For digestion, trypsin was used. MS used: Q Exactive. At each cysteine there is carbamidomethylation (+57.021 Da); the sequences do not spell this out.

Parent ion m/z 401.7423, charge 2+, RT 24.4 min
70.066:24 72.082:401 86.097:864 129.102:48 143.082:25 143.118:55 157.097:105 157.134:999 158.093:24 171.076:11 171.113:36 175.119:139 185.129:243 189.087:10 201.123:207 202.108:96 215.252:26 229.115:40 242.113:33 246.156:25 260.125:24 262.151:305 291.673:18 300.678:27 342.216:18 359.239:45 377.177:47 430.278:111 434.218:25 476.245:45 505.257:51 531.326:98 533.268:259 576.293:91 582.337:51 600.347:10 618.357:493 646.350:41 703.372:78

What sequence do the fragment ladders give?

Since the precursor at m/z 401.7423 has charge 2+, its neutral mass is 801.470 Da.

y ions read from the C-terminal end; the starting point is water plus a proton (19.018):
y1 175.119: +156.101 = R
y2 246.156: +71.037 = A
y3 359.239: +113.083 = L/I
y4 430.278: +71.039 = A
y5 531.326: +101.048 = T
y6 618.357: +87.031 = S
Delta (MH+ - last y): 184.12 = a gap that could be A + L/I

What the steps support is [184.12 Da]STALAR; they leave the rest open. L is written for L/I.

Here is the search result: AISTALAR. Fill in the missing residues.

184.12 Da is AI, whose residues add up to 184.121.
The peptide's calculated mass is 801.471 Da.

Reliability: confident
Ions assigned:
m/z 157.134: a2
m/z 86.097: immonium L/I
m/z 618.357: y6
m/z 185.129: b2
m/z 201.123: int(IS)
m/z 175.119: y1
m/z 430.278: y4
m/z 531.326: y5
m/z 359.239: y3
m/z 242.113: int(STA-H2O)
m/z 300.678: y6-H2O++
m/z 246.156: y2
m/z 158.093: y1-NH3
m/z 260.125: int(STA)
m/z 342.216: y3-NH3
m/z 171.076: int(ST-H2O)
m/z 189.087: int(ST)
m/z 600.347: y6-H2O